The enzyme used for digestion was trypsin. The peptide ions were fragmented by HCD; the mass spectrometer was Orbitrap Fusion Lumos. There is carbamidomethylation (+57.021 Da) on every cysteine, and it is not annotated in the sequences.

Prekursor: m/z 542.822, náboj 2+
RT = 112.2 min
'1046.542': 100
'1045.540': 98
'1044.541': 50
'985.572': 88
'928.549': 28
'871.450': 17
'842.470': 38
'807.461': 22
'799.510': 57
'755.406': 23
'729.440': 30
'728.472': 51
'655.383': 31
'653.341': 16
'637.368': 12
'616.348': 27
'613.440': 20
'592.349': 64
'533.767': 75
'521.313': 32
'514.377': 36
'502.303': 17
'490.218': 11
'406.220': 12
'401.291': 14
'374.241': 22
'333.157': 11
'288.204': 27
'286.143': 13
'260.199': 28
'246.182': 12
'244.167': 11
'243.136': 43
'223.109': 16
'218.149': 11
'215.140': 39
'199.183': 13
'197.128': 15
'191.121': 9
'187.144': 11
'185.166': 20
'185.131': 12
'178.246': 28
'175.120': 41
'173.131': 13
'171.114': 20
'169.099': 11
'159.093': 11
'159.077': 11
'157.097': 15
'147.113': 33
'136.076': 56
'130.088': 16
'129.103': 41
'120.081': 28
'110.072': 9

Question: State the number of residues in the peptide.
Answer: Its length is 10 residues.

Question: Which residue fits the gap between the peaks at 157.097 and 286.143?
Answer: Gap: 129.046 | Match: glutamate (E) | Residue mass: 129.043

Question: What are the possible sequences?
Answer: VGEADVLILR, probability 0.99

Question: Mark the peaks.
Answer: a2 = 129.103, b2 = 157.097, y1 = 175.120, b3 = 286.143, y2 = 288.204, y3 = 401.291, y4 = 514.377, y5 = 613.440, y6 = 728.472, y7 = 799.510, y8 = 928.549, y9 = 985.572